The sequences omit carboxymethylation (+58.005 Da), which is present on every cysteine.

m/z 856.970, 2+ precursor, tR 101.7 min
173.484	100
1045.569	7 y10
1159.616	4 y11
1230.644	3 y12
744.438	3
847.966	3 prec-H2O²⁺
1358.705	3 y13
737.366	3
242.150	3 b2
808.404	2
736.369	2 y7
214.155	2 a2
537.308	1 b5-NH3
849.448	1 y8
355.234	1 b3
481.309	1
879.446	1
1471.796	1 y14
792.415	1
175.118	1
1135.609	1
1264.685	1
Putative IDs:
* QLLQANPVLEAFGNAK (confidence 90%)
Modified residues: none
Matched intensity: 22%
Cleavages seen: 7 of 15
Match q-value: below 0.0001
Precursor neutral mass: 1711.925 Da
Residues whose order the peaks leave open: Q1-L2, P7-V8, E10-K16

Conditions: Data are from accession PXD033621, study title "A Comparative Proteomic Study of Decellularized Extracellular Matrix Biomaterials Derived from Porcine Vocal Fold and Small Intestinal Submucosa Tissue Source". This sample is of Sus scrofa origin. Experimental condition: material: vocal fold; treatment: native (not decellularized). Digested with trypsin. Mass spectrometer: Orbitrap Fusion.